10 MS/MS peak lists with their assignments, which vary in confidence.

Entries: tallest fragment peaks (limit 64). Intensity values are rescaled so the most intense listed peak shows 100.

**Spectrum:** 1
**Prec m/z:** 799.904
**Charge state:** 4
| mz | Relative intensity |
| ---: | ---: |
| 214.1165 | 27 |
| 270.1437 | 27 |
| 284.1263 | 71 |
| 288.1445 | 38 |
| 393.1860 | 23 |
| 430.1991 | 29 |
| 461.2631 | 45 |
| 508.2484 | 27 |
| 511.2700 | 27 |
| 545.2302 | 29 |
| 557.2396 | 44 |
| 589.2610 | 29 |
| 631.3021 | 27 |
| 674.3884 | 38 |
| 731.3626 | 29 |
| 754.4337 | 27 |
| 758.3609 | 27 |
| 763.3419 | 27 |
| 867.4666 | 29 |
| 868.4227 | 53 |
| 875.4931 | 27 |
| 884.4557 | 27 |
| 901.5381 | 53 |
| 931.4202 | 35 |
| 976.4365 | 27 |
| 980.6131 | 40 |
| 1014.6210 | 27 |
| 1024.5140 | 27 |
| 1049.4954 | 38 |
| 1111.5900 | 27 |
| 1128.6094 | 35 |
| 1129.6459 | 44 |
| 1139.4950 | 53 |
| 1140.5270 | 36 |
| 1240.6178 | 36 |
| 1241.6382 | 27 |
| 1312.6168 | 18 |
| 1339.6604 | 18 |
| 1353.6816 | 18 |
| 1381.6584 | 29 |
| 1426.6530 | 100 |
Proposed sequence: SSIYGRPGAC[Carbamidomethyl]YVDIPADFVNLQVNVNSIK, 60%
Matched peaks:
- y6, 674.3884
- y9, 1014.6210
- b5, 508.2484
- b10, 1049.4954
- b13, 1426.6530
- b3-H2O, 270.1437
- internal PAD, 284.1263

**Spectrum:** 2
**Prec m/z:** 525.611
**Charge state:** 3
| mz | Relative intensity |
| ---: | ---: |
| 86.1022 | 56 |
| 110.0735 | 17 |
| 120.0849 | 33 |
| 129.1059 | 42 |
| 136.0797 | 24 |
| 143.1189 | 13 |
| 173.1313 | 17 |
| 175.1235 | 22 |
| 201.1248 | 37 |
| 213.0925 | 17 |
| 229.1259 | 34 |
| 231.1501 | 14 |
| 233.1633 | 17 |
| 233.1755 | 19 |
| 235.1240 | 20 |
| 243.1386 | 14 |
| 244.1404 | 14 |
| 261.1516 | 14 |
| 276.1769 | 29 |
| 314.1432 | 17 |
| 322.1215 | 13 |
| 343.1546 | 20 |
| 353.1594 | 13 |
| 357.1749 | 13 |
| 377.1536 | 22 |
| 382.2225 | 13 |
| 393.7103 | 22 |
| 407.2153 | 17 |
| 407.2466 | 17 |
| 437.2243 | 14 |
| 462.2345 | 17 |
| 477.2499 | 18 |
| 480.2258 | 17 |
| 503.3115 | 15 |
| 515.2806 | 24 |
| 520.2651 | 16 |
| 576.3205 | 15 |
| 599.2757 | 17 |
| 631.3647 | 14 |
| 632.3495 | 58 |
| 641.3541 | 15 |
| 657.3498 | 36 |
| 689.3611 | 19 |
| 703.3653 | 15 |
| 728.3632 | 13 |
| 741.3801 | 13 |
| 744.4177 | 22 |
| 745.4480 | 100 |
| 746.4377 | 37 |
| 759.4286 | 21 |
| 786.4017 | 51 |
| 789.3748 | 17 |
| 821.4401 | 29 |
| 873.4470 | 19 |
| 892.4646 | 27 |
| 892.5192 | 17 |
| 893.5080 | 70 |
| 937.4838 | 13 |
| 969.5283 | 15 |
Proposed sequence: INDFVLSPGPQPYK, 90%
Intensity explained: 15%
Matched peaks:
- y5, 632.3495
- y6, 689.3611
- y7, 786.4017
- y7^2, 393.7103
- y8, 873.4470
- y8^2, 437.2243
- b3, 343.1546

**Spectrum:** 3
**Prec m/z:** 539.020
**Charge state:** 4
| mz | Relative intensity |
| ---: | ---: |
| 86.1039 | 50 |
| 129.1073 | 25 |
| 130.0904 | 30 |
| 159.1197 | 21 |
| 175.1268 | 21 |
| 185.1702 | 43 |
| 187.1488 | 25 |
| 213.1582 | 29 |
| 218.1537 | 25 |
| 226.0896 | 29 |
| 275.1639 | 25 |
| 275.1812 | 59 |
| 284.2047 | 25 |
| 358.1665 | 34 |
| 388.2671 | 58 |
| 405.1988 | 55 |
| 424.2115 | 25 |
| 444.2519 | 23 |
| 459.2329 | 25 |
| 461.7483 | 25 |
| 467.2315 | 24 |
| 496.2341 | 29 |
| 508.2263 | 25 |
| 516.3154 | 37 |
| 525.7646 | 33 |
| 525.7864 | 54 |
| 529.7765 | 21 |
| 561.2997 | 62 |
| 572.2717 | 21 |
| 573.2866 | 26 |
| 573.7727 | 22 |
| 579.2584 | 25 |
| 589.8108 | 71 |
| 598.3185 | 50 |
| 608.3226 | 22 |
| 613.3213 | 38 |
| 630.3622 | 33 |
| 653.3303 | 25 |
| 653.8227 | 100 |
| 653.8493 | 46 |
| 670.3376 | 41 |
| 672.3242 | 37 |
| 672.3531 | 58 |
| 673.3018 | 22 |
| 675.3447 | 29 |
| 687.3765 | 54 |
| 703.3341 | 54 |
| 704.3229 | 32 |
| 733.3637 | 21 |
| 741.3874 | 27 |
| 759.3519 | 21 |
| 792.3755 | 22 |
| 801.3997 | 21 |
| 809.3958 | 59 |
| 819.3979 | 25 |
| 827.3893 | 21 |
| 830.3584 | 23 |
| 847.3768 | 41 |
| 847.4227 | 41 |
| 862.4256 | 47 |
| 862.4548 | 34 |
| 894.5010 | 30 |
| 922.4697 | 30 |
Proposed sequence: TLFQLDEAIEALDAAIEYK, 45% / KAEGGGGGGRPGAPAAGDGKTEQK, 15%
Different peptides fit this precursor.
Matched peaks (first sequence):
- y7, 809.3958
- y7^2, 405.1988
- y8, 922.4697
- y8^2, 461.7483
- y12^2, 653.8493
- b7, 847.4227
- y7-NH3, 792.3755

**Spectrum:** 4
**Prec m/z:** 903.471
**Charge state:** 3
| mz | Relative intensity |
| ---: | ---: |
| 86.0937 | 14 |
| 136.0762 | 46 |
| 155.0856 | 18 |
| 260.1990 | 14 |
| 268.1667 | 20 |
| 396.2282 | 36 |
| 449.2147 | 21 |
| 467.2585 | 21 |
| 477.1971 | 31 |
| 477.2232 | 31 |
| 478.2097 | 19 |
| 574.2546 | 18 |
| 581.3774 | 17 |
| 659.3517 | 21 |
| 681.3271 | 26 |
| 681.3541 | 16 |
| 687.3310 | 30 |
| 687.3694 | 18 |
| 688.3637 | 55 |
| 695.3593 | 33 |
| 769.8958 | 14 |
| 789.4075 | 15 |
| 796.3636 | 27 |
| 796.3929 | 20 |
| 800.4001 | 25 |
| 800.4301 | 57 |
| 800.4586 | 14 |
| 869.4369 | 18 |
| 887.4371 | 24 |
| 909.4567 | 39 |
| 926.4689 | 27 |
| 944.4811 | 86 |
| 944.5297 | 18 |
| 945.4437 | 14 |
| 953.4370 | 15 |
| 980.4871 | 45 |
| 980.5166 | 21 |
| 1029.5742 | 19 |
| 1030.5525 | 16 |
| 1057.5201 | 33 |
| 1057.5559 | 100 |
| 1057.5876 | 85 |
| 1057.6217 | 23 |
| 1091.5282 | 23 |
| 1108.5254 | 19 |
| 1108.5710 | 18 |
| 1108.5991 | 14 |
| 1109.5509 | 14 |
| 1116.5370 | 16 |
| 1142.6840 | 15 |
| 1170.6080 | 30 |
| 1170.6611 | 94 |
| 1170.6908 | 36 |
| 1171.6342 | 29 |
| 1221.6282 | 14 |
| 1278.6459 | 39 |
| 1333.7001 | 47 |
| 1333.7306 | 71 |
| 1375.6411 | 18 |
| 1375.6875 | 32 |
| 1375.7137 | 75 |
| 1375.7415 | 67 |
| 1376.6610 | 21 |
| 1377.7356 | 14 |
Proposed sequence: [Gln->pyro-Glu]-QVEHPLLSGLLYPGLQALDEEYLK, 99%
Intensity explained: 48%
Matched peaks:
- y2, 260.1990
- y5, 681.3541
- y6, 796.3636
- y7, 909.4567
- y8, 980.4871
- y9, 1108.5710
- y10, 1221.6282
- y11, 1278.6459
- y12, 1375.7137
- y12^2, 688.3637
- y13^2, 769.8958
- b5, 574.2546
- b7, 800.4301
- b9, 944.4811
- b10, 1057.5559
- b11, 1170.6611
- b12, 1333.7001
- y9-NH3, 1091.5282
- b8-H2O, 869.4369
- b9-H2O, 926.4689
- a10, 1029.5742
- internal PGL, 268.1667
- internal PGLQA, 467.2585
- imm L/I, 86.0937
- imm Y, 136.0762

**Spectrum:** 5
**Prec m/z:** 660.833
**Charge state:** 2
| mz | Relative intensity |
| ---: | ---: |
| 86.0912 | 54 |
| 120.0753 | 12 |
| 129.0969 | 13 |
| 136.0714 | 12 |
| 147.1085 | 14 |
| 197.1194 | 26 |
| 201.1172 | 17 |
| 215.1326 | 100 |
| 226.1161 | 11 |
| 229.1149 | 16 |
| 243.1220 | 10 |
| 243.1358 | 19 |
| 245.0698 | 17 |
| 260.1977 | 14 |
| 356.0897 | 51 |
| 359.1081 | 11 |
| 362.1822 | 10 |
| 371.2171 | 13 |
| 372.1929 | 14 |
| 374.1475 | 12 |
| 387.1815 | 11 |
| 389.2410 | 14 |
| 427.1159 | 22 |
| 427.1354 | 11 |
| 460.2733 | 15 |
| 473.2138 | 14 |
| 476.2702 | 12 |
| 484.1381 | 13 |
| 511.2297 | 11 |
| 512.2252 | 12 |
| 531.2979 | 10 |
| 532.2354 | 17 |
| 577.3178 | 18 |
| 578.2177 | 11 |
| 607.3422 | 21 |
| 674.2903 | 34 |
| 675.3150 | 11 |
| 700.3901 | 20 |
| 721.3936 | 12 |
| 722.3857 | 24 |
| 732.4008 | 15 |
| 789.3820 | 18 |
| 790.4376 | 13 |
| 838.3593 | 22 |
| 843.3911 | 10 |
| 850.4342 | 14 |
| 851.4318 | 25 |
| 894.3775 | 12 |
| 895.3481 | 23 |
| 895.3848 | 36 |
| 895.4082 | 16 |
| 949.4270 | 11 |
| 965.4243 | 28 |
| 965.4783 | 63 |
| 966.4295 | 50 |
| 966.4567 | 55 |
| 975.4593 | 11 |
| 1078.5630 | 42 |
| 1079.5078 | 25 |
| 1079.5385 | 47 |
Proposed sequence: EIIDENFAELK, 90%
Intensity explained: 12%
Matched peaks:
- y2, 260.1977
- y3, 389.2410
- y4, 460.2733
- y5, 607.3422
- y6, 721.3936
- y7, 850.4342
- y9, 1078.5630
- b2, 243.1358
- b7-H2O, 843.3911

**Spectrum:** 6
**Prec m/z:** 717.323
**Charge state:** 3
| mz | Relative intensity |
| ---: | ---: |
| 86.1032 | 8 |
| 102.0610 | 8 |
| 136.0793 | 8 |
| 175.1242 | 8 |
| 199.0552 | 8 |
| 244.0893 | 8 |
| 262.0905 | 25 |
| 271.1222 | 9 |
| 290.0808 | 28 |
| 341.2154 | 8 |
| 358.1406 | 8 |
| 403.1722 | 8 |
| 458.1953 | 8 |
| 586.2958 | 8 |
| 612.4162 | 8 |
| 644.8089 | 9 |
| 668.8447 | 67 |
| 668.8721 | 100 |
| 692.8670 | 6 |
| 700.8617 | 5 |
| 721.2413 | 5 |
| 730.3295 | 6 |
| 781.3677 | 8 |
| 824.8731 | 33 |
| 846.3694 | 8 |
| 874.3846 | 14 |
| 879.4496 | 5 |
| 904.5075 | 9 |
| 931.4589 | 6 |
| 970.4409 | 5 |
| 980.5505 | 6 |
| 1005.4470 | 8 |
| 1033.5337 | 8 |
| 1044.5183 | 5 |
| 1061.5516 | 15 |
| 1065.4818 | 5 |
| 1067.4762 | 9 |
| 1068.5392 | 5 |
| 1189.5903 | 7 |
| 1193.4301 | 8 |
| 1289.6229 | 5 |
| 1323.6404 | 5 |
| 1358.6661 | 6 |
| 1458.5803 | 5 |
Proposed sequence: C[Carbamidomethyl]ELVSGESTGNC[Carbamidomethyl]EDRLPVK, 90%
Intensity explained: 22%
Matched peaks:
- y5, 612.4162
- y11^2, 644.8089
- y14^2, 781.3677
- y15^2, 824.8731
- b2, 290.0808
- b3, 403.1722
- a2, 262.0905

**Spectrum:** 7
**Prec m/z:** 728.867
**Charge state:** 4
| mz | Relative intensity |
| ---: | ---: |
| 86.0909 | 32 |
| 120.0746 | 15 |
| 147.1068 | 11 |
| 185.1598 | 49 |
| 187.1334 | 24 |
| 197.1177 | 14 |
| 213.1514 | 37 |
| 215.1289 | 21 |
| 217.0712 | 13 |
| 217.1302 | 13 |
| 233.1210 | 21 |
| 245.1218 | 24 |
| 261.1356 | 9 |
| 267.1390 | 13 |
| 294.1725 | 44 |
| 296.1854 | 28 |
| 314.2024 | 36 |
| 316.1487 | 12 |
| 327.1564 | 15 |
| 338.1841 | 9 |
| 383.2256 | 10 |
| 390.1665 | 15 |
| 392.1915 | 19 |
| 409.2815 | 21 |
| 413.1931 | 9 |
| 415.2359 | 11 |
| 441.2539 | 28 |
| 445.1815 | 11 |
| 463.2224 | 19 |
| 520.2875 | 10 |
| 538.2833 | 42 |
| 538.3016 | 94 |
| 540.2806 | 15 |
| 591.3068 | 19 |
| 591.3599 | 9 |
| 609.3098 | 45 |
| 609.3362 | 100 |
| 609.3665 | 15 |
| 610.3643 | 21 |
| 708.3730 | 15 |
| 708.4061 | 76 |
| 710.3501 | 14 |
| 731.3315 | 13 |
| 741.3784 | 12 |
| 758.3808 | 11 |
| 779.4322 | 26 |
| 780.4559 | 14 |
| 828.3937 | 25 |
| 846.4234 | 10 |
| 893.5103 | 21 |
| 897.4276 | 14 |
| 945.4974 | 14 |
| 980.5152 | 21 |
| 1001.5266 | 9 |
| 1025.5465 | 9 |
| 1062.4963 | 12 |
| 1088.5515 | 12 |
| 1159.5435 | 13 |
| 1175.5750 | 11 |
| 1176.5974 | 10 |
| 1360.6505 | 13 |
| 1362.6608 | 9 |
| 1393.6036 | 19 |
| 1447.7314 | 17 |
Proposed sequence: VLTLSEDSPYETLHSFISNAVAPFFK, 90%
Intensity explained: 35%
Matched peaks:
- y3, 441.2539
- y4, 538.3016
- y5, 609.3362
- y6, 708.4061
- y7, 779.4322
- y9, 980.5152
- b3, 314.2024
- b7, 758.3808
- y4-H2O, 520.2875
- y4-NH3^2, 261.1356
- y13-NH3, 1447.7314
- b4-H2O, 409.2815
- internal PYE, 390.1665
- internal PFF, 392.1915

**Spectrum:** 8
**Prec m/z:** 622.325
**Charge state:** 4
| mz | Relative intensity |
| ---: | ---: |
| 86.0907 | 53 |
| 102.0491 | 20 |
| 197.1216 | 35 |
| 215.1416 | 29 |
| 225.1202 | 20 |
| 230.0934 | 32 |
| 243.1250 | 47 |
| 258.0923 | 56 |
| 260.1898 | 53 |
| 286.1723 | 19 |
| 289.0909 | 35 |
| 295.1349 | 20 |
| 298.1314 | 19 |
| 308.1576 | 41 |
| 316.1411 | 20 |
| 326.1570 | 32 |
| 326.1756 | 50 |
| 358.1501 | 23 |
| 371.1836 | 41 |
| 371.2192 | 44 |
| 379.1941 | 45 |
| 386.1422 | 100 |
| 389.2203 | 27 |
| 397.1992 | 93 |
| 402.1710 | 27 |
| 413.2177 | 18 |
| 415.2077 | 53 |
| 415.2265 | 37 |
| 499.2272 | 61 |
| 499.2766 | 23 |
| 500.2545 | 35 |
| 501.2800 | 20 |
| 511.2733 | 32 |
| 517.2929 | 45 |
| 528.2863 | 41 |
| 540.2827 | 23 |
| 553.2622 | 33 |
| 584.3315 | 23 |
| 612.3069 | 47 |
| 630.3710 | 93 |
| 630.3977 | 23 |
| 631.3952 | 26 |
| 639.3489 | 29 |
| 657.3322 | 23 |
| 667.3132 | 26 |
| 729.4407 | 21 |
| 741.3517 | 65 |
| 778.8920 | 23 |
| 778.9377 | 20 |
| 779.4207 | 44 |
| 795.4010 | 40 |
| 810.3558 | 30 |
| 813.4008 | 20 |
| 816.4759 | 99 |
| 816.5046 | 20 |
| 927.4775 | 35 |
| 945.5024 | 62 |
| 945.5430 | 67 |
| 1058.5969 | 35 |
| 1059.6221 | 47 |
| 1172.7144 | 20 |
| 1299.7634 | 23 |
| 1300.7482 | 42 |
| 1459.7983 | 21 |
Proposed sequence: EITAIESSVPC[Carbamidomethyl]QLLESVLQELK, 90%
Intensity explained: 39%
Matched peaks:
- y2, 260.1898
- y4, 517.2929
- y5, 630.3710
- y6, 729.4407
- y7, 816.4759
- y8, 945.5430
- y9, 1058.5969
- y11, 1299.7634
- y12, 1459.7983
- b4, 415.2265
- b6, 657.3322
- y3-H2O, 371.2192
- y4-H2O, 499.2766
- b2-H2O, 225.1202
- b3-H2O, 326.1756
- b4-H2O, 397.1992
- b8-H2O, 813.4008
- a2, 215.1416
- internal ITA, 286.1723
- internal PC[Carbamidomethyl]QL, 499.2272
- internal PC[Carbamidomethyl]QLLE, 741.3517

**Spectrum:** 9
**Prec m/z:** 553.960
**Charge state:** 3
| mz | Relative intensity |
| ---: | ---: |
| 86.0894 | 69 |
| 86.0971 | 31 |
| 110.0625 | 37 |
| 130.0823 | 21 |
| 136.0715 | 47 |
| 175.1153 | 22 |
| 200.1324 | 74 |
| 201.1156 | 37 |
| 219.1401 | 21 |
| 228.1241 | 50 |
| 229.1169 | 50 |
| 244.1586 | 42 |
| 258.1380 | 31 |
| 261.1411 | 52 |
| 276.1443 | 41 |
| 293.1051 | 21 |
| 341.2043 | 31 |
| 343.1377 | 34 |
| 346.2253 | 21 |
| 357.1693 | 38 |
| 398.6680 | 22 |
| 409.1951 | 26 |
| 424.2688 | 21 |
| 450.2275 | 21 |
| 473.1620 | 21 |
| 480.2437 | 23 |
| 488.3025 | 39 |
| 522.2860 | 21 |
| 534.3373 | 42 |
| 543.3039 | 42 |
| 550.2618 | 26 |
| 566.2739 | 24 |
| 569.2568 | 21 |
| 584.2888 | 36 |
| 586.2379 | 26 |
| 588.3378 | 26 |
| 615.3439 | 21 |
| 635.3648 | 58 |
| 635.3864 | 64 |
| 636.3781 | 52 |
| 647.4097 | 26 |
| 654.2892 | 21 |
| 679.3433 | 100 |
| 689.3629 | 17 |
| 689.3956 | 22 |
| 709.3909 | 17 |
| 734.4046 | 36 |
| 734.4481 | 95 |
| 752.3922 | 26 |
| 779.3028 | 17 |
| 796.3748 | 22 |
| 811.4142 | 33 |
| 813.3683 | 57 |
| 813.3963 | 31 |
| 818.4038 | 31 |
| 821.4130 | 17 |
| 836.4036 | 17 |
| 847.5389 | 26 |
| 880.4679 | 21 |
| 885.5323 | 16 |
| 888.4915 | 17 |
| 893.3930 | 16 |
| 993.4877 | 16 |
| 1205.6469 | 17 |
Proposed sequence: NILNENDIVFIVEK, 90%
Intensity explained: 17%
Matched peaks:
- y4, 488.3025
- y5, 635.3864
- y6, 734.4481
- y7, 847.5389
- y7^2, 424.2688
- y10, 1205.6469
- b7, 813.3683
- imm L/I, 86.0971

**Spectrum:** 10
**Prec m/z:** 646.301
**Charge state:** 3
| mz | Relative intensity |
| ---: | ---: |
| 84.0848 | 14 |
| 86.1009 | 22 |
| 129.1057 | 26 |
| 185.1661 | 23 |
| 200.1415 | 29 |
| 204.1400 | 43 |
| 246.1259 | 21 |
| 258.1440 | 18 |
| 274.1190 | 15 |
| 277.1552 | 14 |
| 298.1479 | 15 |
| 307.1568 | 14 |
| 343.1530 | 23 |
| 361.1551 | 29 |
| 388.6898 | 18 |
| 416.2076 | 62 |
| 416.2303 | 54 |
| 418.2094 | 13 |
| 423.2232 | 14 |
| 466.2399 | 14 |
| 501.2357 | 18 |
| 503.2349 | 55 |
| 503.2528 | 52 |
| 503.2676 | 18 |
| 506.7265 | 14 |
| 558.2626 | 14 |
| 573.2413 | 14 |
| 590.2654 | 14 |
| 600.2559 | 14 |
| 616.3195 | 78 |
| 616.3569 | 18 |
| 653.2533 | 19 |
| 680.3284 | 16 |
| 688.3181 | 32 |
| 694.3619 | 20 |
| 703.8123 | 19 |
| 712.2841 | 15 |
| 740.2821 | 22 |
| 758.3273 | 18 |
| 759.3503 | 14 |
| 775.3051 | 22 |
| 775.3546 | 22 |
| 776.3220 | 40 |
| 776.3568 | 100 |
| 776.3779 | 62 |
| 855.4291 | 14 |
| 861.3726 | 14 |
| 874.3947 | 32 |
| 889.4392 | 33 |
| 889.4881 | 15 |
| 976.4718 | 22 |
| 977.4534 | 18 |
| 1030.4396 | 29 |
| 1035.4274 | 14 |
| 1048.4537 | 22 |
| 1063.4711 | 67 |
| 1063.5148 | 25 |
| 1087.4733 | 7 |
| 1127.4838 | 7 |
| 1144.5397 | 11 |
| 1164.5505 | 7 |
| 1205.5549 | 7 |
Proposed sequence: WKGDNSSVSSLC[Carbamidomethyl]ISPDGK, 90%
Intensity explained: 36%
Matched peaks:
- y4, 416.2076
- y5, 503.2528
- y6, 616.3195
- y7, 776.3568
- y7^2, 388.6898
- y8, 889.4392
- y9, 976.4718
- y10, 1063.5148
- b6, 688.3181
- b8, 874.3947
- b10, 1048.4537
- b2-NH3, 298.1479
- b10-H2O, 1030.4396
- b11-NH3, 1144.5397
- internal SLC[Carbamidomethyl], 361.1551

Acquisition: Taxon: Homo sapiens. Tryptic digest of 4 µg cell lysate injected directly onto a 2 m, 100 µm i.d. monolithic silica C18 capillary column; 8 h gradient at 500 nL/min; TripleTOF 5600; triplicate measurements. The sample was digested using trypsin. The instrument used was TripleTOF 5600.